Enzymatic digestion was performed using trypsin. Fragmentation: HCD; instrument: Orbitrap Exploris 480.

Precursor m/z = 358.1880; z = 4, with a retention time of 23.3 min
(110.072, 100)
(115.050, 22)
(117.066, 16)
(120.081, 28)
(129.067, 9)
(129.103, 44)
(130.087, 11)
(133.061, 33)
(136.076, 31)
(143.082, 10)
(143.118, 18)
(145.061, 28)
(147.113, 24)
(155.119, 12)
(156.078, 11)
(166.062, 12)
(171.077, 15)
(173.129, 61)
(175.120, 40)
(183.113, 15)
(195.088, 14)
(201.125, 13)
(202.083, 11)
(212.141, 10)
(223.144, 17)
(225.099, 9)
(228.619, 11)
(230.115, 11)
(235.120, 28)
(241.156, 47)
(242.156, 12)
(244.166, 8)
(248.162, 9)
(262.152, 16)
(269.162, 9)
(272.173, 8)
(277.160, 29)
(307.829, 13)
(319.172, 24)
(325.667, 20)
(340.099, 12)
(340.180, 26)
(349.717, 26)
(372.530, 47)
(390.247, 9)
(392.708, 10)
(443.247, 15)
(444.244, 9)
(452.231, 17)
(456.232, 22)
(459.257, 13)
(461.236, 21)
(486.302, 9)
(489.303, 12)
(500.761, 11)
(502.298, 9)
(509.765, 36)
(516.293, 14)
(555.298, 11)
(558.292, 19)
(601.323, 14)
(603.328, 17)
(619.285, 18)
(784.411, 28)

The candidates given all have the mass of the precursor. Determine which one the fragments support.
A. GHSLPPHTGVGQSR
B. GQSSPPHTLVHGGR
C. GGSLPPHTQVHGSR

Choice C (GGSLPPHTQVHGSR).

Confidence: high, 99%
Peak annotations:
- 110.072: H immonium
- 372.530: y10^3+
- 175.120: y1
- 509.765: y9^2+
- 784.411: y7
- 340.180: y9^3+
- 319.172: y3
- 456.232: y4
- 115.050: b2
- 461.236: y8^2+
- 558.292: y10^2+
- 452.231: y8-H2O^2+
- 262.152: y2
- 307.829: y8^3+
- 202.083: b3
- 500.761: y9-H2O^2+
- 228.619: y4^2+
- 555.298: y5
- 392.708: y7^2+